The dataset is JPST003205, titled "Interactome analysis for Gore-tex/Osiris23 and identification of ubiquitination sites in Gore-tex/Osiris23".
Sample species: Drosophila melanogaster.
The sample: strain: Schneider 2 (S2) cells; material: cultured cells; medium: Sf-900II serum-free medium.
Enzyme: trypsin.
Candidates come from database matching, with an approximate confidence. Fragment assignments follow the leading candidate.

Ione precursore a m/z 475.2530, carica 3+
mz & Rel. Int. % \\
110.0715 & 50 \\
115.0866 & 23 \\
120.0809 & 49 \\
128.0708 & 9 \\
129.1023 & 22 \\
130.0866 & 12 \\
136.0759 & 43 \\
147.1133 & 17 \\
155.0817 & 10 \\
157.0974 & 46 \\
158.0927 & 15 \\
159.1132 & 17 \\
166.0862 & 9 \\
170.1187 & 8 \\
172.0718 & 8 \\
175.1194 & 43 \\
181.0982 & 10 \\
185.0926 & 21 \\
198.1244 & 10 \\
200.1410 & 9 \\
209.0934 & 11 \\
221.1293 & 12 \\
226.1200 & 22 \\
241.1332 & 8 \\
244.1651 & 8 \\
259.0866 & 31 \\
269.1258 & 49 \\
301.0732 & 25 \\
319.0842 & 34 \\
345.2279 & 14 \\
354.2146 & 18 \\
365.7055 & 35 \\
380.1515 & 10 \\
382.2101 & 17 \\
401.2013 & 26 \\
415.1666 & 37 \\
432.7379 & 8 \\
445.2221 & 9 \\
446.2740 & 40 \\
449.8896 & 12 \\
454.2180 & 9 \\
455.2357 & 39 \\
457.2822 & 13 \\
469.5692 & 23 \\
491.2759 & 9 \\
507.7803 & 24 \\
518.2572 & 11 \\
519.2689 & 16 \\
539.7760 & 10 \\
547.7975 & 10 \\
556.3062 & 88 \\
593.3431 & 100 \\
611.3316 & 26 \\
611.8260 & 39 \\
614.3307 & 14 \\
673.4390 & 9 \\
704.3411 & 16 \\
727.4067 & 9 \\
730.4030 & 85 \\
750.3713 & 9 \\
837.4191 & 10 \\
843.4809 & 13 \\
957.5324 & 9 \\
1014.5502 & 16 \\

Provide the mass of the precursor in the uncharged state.
The value is 1422.737 Da, the product of (m/z − 1.00728) and 3.

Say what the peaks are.
175.1194 → y1
345.2279 → y3
446.2740 → y4
593.3431 → y5
730.4030 → y6
365.7055 → y6 2+
843.4809 → y7
957.5324 → y8
1014.5502 → y9
507.7803 → y9 2+
556.3062 → y10 2+
185.0926 → b2
158.0927 → y1-NH3
547.7975 → y10-NH3 2+
611.3316 → y11-H2O 2+
611.8260 → y11-NH3 2+
157.0974 → a2
155.0817 → int(PG)
172.0718 → int(GN)
198.1244 → int(PQ-CO)
226.1200 → int(PQ)
269.1258 → int(PGN)
382.2101 → int(PGNL)
519.2689 → int(PGNLH)
110.0715 → imm(H)
120.0809 → imm(F)

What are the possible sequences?
SPQPGNLHFTGIR, almost certain